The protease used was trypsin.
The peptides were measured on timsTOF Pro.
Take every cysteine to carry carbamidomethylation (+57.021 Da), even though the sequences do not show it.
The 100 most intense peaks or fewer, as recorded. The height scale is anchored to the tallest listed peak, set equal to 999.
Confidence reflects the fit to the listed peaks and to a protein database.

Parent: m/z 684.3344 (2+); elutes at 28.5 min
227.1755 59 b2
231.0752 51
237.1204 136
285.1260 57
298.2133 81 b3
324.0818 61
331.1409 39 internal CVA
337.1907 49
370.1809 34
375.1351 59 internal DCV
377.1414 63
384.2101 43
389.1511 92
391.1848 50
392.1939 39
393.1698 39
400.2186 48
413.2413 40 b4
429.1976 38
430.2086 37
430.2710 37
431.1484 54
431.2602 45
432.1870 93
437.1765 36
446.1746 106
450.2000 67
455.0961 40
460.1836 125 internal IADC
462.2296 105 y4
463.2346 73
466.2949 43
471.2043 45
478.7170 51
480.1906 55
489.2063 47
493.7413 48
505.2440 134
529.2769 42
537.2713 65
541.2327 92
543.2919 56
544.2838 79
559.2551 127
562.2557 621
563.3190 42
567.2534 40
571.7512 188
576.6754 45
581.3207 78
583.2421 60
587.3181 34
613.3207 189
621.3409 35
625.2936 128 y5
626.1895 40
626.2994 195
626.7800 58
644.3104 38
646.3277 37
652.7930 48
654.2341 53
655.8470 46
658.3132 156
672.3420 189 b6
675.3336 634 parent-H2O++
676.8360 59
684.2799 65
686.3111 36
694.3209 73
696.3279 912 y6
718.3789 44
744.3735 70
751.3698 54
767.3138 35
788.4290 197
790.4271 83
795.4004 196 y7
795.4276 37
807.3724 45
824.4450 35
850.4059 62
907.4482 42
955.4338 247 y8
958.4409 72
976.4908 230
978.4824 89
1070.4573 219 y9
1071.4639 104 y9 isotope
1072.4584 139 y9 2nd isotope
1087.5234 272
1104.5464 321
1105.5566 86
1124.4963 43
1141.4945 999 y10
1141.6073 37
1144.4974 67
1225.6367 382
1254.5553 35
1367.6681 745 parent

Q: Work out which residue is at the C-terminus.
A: Arginine [R].

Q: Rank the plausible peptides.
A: {"LIADCVAYASER": 0.99}
Probable second peptide in the scan: TYQGMIIGENSR, charge 2, m/z 684.83; its peaks: 450.2000 is b4 | 562.2557 is y5 | 694.3209 is b6 | 788.4290 is y7 | 976.4908 is y9 | 1104.5464 is y10